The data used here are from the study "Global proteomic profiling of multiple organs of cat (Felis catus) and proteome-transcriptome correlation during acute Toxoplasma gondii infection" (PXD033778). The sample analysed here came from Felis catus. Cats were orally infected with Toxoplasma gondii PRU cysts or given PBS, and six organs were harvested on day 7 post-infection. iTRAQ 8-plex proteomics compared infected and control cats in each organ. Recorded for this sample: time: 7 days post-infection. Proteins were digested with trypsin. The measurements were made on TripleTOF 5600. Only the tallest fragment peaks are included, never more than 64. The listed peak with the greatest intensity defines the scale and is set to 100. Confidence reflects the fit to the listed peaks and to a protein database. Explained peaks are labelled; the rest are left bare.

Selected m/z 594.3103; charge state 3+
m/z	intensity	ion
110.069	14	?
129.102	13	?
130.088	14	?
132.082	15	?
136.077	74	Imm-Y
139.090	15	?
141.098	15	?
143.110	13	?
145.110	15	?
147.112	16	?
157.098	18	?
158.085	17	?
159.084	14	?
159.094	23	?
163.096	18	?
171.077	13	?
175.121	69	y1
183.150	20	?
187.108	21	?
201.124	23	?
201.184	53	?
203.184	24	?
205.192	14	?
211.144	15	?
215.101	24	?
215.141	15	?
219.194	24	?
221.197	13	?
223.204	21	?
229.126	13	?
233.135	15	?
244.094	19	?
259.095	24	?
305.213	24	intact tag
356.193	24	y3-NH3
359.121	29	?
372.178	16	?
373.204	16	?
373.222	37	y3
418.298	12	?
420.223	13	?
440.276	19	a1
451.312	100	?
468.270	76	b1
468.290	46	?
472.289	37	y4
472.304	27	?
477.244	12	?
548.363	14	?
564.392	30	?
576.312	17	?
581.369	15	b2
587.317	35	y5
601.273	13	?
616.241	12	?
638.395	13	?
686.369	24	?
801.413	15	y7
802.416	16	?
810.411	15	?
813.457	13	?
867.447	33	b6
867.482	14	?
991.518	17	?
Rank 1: [iTRAQ8plex]-YLGGDGLDVDVPTR
Est. probability: 0.90
Modifications: an iTRAQ 8-plex tag on the N-terminus
Molecular formula: C71[13C]7H125N20[15N]O26
Precursor mass error: -12.3 ppm
Backbone bonds with an ion: 8 of 13
Protein match: Fatty acid desaturase domain-containing protein (DEGS2, A0ABI7ZIB1)
Species: Felis catus
Order not shown by the fragments: G3-G6, D8-V9, P12-T13